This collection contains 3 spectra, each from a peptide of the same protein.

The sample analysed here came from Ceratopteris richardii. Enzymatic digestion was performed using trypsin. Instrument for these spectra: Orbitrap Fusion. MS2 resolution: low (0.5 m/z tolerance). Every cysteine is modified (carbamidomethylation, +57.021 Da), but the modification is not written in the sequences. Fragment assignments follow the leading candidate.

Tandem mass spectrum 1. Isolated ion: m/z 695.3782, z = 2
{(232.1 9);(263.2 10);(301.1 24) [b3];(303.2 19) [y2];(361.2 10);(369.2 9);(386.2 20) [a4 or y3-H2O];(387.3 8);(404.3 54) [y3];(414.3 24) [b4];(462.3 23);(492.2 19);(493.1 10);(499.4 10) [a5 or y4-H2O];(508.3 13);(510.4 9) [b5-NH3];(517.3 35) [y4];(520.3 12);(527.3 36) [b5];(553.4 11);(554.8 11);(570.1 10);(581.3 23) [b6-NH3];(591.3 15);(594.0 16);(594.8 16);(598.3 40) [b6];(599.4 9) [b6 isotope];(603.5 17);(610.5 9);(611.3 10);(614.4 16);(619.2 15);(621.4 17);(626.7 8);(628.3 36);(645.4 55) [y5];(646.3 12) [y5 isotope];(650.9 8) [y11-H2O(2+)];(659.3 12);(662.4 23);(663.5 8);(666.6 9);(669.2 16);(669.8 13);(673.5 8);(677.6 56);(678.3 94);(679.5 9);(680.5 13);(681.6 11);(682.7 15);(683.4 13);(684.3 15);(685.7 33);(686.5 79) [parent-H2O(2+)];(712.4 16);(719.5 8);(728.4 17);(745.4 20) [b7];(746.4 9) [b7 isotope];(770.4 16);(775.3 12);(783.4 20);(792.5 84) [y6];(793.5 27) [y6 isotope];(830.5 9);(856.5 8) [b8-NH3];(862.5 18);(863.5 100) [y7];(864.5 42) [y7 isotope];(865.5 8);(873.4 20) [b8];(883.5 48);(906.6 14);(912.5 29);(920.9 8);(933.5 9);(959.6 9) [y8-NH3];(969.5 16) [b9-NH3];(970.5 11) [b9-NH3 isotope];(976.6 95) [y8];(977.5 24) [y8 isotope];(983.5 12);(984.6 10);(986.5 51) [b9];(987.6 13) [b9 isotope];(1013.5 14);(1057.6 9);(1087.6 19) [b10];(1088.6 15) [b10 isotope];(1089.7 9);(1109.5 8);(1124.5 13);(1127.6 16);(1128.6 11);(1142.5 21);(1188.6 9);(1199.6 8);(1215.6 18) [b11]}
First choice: ANDILAFQITQR
Match probability: 0.99

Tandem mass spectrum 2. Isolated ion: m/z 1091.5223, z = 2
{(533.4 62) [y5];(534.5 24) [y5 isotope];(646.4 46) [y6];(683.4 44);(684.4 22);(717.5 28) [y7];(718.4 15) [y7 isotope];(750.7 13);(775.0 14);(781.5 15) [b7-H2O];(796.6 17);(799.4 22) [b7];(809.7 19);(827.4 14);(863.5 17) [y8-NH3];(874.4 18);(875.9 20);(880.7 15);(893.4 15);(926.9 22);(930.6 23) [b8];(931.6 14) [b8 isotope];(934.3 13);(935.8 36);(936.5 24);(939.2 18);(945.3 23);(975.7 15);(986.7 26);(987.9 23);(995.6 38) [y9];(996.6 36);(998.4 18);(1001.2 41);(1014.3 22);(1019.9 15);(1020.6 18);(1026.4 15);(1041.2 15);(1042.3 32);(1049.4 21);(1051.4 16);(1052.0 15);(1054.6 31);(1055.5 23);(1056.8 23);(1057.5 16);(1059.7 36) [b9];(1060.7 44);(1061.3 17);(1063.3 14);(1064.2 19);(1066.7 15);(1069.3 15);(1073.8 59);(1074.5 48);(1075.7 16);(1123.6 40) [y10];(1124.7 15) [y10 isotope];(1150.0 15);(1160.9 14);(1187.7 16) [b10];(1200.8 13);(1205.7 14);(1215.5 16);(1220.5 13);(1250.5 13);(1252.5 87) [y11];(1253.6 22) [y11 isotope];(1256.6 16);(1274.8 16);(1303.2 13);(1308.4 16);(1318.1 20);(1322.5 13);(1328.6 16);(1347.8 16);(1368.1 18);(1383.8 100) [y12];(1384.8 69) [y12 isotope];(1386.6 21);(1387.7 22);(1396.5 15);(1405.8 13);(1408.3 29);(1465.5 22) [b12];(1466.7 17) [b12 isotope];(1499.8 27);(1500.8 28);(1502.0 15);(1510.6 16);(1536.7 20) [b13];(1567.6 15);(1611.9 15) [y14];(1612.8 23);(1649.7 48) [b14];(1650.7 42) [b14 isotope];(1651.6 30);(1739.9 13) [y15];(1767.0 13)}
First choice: AEELQDIMEQDYAIGSTIR
Match probability: 0.99

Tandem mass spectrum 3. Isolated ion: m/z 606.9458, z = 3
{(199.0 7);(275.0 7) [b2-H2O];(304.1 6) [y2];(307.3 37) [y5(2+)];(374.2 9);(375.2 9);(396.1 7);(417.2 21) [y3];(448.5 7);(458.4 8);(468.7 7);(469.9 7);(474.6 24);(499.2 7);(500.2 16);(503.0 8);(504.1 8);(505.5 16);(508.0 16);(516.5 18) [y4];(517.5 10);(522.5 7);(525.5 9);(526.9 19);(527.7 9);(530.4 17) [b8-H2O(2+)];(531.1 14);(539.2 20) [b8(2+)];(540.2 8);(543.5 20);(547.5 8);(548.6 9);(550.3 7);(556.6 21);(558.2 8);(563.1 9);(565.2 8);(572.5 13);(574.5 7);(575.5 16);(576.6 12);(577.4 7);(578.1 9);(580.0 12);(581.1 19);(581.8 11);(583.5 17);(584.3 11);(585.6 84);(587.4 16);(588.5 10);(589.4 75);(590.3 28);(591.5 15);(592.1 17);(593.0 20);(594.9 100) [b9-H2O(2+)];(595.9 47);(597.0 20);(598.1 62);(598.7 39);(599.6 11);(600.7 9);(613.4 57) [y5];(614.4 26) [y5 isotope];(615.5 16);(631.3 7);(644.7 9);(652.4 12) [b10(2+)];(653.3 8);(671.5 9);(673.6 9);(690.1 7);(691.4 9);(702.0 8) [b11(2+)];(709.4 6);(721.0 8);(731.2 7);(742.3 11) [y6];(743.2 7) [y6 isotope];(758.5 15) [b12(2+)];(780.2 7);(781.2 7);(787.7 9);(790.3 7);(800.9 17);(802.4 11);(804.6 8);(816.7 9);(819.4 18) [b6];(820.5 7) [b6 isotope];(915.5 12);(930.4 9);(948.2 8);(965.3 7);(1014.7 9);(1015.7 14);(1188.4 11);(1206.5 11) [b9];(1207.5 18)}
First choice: EYHM[+15.9949]IEEEEPVLER
Match probability: 0.99

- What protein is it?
  Nucleosome assembly protein (KP509_17G078800, A0A8T2SZV1).

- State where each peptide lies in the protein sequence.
  ANDILAFQITQR (137-148), EYHMIEEEEPVLER (190-203), AEELQDIMEQDYAIGSTIR (266-284).

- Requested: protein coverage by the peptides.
  That is 45 of 334 residues, so 13%.